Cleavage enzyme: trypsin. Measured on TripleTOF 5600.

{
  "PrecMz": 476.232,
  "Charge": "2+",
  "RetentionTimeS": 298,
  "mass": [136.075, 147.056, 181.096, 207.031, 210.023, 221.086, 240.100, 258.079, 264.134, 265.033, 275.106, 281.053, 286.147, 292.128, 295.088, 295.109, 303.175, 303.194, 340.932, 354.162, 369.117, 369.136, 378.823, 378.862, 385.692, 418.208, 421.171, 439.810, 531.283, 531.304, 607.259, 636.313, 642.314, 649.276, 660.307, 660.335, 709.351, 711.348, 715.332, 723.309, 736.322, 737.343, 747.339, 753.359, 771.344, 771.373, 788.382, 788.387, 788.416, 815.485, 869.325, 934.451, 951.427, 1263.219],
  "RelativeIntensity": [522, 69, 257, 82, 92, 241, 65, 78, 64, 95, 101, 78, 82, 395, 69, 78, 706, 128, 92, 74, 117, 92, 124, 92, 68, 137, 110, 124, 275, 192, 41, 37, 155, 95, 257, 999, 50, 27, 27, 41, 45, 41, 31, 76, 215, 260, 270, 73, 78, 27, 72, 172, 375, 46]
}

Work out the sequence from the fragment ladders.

Precursor (2+) at m/z 476.232: neutral mass 950.449 Da.

Take water plus a proton (19.018) as the start and read the y series from the C-terminus:
y2 303.175: +284.157 = a gap, perhaps Q + R
y3 418.208: +115.033 = D
y4 531.283: +113.075 = L/I
y5 660.335: +129.052 = E
y6 788.387: +128.052 = Q
Difference between MH+ and the last y ion: 163.07 = Y

b ladder, read from the N-terminal end, beginning with a proton (1.007):
b2 292.128: +291.121 = a gap, perhaps Q + Y
b3 421.171: +129.043 = E
b5 649.276: +228.105 = a gap, perhaps D + L/I, or E + V, or M + P, or N + N
Interval from the last b ion to the full peptide (MH+ less H2O): 284.17 = a gap, perhaps Q + R

Partial sequence: YQELD<gap 284.157>. Mass does not tell L from I, so L stands for either.

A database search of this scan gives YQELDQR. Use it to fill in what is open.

284.157: QR, 284.160 by calculation
The whole peptide comes to 950.446 Da, against 950.449 measured.

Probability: 99%
Annotation: 136.075 (imm Y) | 264.134 (a2) | 275.106 (b2-NH3) | 286.147 (y2-NH3) | 292.128 (b2) | 303.175 (y2) | 385.692 (y6-H2O++) | 418.208 (y3) | 421.171 (b3) | 531.283 (y4) | 642.314 (y5-H2O) | 649.276 (b5) | 660.335 (y5) | 771.373 (y6-NH3) | 788.387 (y6)